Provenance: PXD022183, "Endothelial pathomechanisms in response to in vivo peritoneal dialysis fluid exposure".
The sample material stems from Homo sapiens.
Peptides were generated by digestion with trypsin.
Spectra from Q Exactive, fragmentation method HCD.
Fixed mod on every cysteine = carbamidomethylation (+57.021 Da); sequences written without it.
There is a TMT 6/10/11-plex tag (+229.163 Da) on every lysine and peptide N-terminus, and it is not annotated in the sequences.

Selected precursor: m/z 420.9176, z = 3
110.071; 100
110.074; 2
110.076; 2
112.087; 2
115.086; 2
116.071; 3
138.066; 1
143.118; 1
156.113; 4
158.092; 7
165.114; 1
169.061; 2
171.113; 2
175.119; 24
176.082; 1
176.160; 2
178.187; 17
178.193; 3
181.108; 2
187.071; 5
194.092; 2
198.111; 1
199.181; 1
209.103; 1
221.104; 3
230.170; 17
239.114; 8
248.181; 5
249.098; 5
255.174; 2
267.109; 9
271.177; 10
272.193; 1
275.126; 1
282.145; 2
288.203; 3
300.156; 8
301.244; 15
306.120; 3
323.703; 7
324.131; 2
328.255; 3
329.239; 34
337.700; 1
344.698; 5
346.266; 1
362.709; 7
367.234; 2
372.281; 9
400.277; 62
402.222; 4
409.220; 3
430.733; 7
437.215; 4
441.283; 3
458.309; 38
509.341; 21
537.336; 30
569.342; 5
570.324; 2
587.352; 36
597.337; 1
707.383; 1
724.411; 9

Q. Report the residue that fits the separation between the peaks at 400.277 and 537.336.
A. The gap equals 137.059 and corresponds to histidine (H), which has a residue mass of 137.059.

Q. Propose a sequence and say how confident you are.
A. VAHHEGLIR [high]

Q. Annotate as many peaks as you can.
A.
m/z 175.119: y1
m/z 288.203: y2
m/z 458.309: y4
m/z 587.352: y5
m/z 724.411: y6
m/z 362.709: y6++
m/z 329.239: b1
m/z 400.277: b2
m/z 537.336: b3
m/z 337.700: b4++
m/z 402.222: b5++
m/z 430.733: b6++
m/z 158.092: y1-NH3
m/z 271.177: y2-NH3
m/z 441.283: y4-NH3
m/z 569.342: y5-H2O
m/z 570.324: y5-NH3
m/z 707.383: y6-NH3
m/z 301.244: a1
m/z 372.281: a2
m/z 509.341: a3
m/z 143.118: internal GL-CO
m/z 169.061: internal EG-H2O
m/z 171.113: internal GL
m/z 181.108: internal AH-CO
m/z 187.071: internal EG
m/z 209.103: internal AH
m/z 239.114: internal HE-CO
m/z 249.098: internal HE-H2O
m/z 267.109: internal HE
m/z 275.126: internal HH
m/z 282.145: internal EGL-H2O
m/z 300.156: internal EGL
m/z 306.120: internal HEG-H2O
m/z 324.131: internal HEG
m/z 437.215: internal HEGL
m/z 110.071: H immonium
m/z 112.087: R-NH3 immonium
m/z 230.170: tag ion